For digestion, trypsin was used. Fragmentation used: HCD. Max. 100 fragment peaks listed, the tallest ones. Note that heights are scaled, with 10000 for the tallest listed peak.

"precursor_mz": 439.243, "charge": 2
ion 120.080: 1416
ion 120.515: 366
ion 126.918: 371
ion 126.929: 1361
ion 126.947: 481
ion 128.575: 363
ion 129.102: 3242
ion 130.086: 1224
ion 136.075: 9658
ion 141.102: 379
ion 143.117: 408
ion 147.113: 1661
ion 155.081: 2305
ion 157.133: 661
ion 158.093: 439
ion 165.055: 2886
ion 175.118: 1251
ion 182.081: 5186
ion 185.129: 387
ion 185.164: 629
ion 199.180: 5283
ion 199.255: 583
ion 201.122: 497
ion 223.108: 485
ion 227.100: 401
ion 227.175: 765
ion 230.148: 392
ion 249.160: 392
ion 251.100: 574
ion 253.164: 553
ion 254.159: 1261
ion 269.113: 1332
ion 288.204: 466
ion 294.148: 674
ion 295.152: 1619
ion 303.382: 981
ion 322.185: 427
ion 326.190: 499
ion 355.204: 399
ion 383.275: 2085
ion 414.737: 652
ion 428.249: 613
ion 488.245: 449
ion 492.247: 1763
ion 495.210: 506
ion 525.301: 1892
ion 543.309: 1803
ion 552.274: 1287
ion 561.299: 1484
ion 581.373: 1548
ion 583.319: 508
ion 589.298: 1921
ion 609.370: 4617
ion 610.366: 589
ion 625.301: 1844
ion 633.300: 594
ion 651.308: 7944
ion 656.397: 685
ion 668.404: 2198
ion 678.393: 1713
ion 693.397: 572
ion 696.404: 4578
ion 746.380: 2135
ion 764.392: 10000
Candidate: ILRPESY
Confidence: strong, 95%
Monoisotopic mass: 876.4705 Da; Matched intensity: 59%; Backbone bonds with an ion: 5 of 6; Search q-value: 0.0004; Observed mass: 876.471 Da; Order not shown by the fragments: P4-E5
Annotation: 182.081: y1, 269.113: y2, 495.210: y4, 651.308: y5, 764.392: y6, 227.175: b2, 383.275: b3, 609.370: b5, 696.404: b6, 251.100: y2-H2O, 633.300: y5-H2O, 746.380: y6-H2O, 678.393: b6-H2O, 199.180: a2, 581.373: a5, 668.404: a6, 227.100: int(PE), 254.159: int(RP), 136.075: Y immonium